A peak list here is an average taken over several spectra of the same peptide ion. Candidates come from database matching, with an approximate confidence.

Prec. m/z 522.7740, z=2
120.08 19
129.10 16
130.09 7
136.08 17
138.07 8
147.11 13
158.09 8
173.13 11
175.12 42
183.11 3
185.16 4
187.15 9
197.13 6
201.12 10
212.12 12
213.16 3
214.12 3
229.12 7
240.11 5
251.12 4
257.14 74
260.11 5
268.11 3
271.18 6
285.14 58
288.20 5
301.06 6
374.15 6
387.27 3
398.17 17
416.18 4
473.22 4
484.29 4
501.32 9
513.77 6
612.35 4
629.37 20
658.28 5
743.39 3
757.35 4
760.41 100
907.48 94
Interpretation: HFMQNVLR
ID confidence: almost certain
Modified residues: none; Formula: C46H73N15O11S; Order taken from the database: none
Peak labels:
- 120.08: F immonium
- 158.09: y1-NH3+
- 175.12: y1+
- 185.16: internal-VL-CO
- 213.16: internal-VL
- 214.12: internal-NV
- 257.14: a2+
- 260.11: internal-MQ
- 271.18: y2-NH3+
- 285.14: b2+
- 288.20: y2+
- 374.15: internal-MQN
- 387.27: y3+
- 398.17: b3-H2O+
- 416.18: b3+
- 473.22: internal-MQNV
- 484.29: y4-NH3+
- 501.32: y4+
- 513.77: prec-H2O++
- 612.35: y5-NH3+
- 629.37: y5+
- 658.28: b5+
- 743.39: y6-NH3+
- 757.35: b6+
- 760.41: y6+
- 907.48: y7+

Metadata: Sample: Escherichia coli. Which fragmentation method? HCD.